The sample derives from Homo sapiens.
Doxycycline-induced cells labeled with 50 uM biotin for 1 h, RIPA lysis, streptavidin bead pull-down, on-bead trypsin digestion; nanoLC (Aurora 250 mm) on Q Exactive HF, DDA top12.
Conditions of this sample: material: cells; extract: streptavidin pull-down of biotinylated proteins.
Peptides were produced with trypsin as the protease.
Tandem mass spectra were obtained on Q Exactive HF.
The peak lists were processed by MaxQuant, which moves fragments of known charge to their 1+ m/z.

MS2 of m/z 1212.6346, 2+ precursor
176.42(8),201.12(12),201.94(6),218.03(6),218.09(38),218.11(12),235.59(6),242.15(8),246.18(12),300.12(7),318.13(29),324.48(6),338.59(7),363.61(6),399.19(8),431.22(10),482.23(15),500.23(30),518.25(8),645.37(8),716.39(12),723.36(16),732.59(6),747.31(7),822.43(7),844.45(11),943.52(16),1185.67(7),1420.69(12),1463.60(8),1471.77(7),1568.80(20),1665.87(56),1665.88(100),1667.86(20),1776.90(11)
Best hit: TTDISIQPPSAQLEVQAGQVDVK
Reliability: 0.99
Competing matches: none
Mods: none
Formula: C104H174N28O38
Calculated mass: 2423.2544 Da
Bond coverage: 12 of 22
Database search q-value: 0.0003
Protein match: Protein AHNAK2 (AHNAK2, Q8IVF2)
Measured neutral mass: 2423.255 Da
Residues the ladder does not order: T1-D3, I6-Q7, S10-Q12, L13-E14, G18-D21, V22-K23
Labelled peaks: [(246.18, "y2"), (645.37, "y6"), (716.39, "y7"), (844.45, "y8"), (943.52, "y9"), (1185.67, "y11"), (1471.77, "y14"), (1568.80, "y15"), (1665.88, "y16"), (318.13, "b3"), (431.22, "b4"), (518.25, "b5"), (1776.90, "y17-NH3"), (300.12, "b3-H2O"), (500.23, "b5-H2O"), (201.12, "internal IS"), (242.15, "internal IQ")]